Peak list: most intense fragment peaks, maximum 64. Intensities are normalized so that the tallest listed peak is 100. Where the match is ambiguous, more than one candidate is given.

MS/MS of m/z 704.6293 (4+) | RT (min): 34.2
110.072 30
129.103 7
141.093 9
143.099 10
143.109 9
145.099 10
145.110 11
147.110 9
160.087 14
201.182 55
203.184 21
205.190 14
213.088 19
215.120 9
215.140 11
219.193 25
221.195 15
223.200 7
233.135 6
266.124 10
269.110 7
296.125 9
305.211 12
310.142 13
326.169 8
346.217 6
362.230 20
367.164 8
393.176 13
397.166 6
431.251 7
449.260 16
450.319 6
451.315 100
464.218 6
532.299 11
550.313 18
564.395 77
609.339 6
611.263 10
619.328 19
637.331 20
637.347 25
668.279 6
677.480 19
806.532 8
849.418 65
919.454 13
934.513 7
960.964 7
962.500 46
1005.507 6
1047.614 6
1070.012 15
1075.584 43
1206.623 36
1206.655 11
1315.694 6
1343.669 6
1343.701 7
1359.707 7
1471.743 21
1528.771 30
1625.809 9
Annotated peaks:
  451.315 y1
  564.395 y2
  677.480 y3
  806.532 y4
  362.230 b1
  449.260 b2
  550.313 b3
  637.347 b4
  849.418 b6
  962.500 b7
  1075.584 b8
  1206.623 b9
  1343.701 b10
  1471.743 b11
  1528.771 b12
  1625.809 b13
  919.454 b15^2
  1005.507 b17^2
  1070.012 b18^2
  431.251 b2-18
  532.299 b3-18
  619.328 b4-18
  960.964 b16-18^2
  934.513 a7
  1315.694 a10
  266.124 internal-HQ
  326.169 internal-PDL
  611.263 internal-PPDTAE
  110.072 imm. H
  305.211 intact tag
Potential peptides:
  [iTRAQ8plex]-GSTSPDLLMHQGPPDTAEIIK[iTRAQ8plex] - high
PTMs: an iTRAQ 8-plex tag on the N-terminus and an iTRAQ 8-plex tag on K21
Formula: C109[13C]14H203N31[15N]2O39S
Calculated monoisotopic mass: 2814.5047 Da
Error: -5.9 ppm
Explained intensity: 64%
Bond coverage: 17 of 20
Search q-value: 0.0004
Residues the ladder does not order: P5-D6, P14-D15, T16-A17

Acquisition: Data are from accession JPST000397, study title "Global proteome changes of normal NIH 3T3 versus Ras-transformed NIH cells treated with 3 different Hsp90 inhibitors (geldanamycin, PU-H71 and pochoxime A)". Organism: Mus musculus. Sample details: material: cultured fibroblast cells; time: 24 h treatment; medium: DMEM with 10% fetal bovine serum; mixed in run: normal NIH-3T3 and Ras-transformed NIH-3T3 cells treated with vehicle (DMSO), geldanamycin, PU-H71 or pochoxime A. The sample was digested using trypsin. Instrument: TripleTOF 5600.